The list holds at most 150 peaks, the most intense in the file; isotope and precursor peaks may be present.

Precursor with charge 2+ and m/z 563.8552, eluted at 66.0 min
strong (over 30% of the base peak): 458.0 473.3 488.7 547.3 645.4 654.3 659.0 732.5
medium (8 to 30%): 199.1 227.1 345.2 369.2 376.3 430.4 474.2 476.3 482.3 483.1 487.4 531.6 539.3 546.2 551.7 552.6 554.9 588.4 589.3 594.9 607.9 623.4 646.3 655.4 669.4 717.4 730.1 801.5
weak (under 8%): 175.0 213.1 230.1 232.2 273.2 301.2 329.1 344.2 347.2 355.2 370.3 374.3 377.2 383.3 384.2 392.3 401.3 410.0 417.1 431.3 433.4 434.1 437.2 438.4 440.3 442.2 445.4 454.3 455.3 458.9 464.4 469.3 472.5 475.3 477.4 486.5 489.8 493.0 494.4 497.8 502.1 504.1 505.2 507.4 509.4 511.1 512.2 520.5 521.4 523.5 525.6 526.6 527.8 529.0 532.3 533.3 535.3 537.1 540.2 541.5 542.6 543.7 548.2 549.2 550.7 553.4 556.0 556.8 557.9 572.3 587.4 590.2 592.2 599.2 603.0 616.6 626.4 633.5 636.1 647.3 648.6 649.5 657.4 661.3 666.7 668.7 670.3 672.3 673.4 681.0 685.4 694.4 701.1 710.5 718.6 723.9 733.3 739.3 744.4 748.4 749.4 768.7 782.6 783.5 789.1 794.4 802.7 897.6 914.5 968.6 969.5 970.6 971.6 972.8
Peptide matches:
1) VLLGVGDPK[TMT6plex] (confident, 99%)
Calculated mass: 1125.6960 Da; Precursor error: -0.2 ppm; Bonds covered: 7 of 8; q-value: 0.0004; Protein: Nucleolar protein 56 (NOP56, O00567); Residues: 91-99; Taxon: Homo sapiens; Order taken from the database: V1-L2
Interpreted peaks:
y1: 376.3
y2: 473.3
y3: 588.4
y4: 645.4
y6: 801.5
y7^2: 458.0
b2: 213.1
b4: 383.3
b5: 482.3
b6: 539.3
b7: 654.3
parent-18^2: 554.9
y1 M+1: 377.2
b4 M+1: 384.2
y2 M+1: 474.2
b5 M+1: 483.1
b6 M+1: 540.2
y4 M+1: 646.3
b7 M+1: 655.4

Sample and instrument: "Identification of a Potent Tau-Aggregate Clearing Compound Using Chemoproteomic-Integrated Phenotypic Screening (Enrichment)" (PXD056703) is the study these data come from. Source species: Homo sapiens. Sample details: strain: SH-SY5Y; material: cell lysate; extract: streptavidin enrichment of probe-labelled proteins. Protein cleavage by trypsin. Acquisition details: instrument Orbitrap Fusion Lumos, fragmentation CID. Low-resolution MS/MS; allow 0.5 m/z on fragment masses.